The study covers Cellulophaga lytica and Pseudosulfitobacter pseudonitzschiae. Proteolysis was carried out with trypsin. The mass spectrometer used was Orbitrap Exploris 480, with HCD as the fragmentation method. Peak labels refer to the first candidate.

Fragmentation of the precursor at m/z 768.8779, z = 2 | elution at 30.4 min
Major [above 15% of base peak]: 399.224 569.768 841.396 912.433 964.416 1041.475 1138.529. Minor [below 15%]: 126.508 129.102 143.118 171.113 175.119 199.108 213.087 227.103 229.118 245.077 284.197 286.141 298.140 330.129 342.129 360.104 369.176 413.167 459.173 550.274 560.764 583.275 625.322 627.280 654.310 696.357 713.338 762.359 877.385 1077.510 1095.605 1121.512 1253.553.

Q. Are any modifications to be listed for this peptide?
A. No, none to report.

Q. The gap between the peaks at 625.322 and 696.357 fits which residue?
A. Taking the difference yields 71.035, in agreement with alanine (A), residue mass 71.037.

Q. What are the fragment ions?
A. 175.119 y1 +R, 550.274 y4 +NNF, 713.338 y5 +Y, 841.396 y7 +AG, 912.433 y8 +A, 1041.475 y9 +E, 1138.529 y10 +P, 569.768 y10(2+), 1253.553 y11 +D, 627.280 y11(2+), 171.113 b2 +LG, 284.197 b3 +L, 399.224 b4 +D, 625.322 b6 +PE, 696.357 b7 +A, 1121.512 y10-17, 560.764 y10-18(2+), 143.118 a2, 199.108 int PE-28, 213.087 int DP, 227.103 int PE, 229.118 int LD, 286.141 int GLD, 298.140 int PEA, 342.129 int DPE, 369.176 int PEAA, 413.167 int DPEA

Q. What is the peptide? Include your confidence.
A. LGLDPEAAGYNNFR [high]

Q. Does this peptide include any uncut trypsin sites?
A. Zero.

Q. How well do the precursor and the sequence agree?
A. Theoretical m/z = 768.8757, thus error = +2.9 ppm.

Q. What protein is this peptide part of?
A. TonB-dependent receptor plug (Celly_1794, F0RBY3, Cellulophaga lytica), residues 1024 to 1037.

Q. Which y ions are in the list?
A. y1, y4, y5, y7, y8, y9, y10 and y11.